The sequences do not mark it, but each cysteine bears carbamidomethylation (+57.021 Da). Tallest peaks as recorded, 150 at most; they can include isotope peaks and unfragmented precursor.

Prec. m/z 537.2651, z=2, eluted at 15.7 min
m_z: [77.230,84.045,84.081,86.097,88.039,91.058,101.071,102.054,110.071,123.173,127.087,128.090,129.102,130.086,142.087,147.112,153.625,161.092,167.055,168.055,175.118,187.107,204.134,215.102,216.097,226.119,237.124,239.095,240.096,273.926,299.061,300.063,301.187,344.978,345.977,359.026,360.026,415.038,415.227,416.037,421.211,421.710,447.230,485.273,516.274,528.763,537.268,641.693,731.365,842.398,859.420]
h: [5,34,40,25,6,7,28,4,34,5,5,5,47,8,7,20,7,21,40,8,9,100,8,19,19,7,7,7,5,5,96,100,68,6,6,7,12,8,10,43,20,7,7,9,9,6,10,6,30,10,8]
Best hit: DVQSQTNPGK
Assignment confidence: firm, 99%
Modified residues: none
Calculated mass: 1072.5149 Da
Error: +0.7 ppm
Share of listed intensity explained: 46%
Bond coverage: 7 of 9
Organism: Mytilus edulis
Precursor neutral mass: 1072.516 Da
Stretches of unproven order: D1-V2, S4-Q5
Annotation: a2 187.107, y3 301.187, y1-H2O 129.102, imm. K-NH3 84.081, imm. Q-NH3 84.045, y7 731.365, imm. Q 101.071, y1 147.112, y8-H2O++ 421.211, b2 215.102, y4 415.227, y8-NH3 842.398, y5 516.274, y2 204.134, y8 859.420, y1-NH3 130.086, y8-H2O++ 13C 421.710, a1 88.039

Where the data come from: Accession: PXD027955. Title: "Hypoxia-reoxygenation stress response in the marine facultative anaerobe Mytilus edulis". This sample is of Mytilus edulis origin. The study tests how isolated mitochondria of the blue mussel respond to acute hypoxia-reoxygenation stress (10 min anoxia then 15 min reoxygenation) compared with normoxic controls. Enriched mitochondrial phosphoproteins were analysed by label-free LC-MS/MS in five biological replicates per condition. Recorded for this sample: material: digestive gland mitochondria; extract: phosphoprotein enrichment; treatment: normoxic control. The sample was digested using trypsin. The measurements were made on Q Exactive.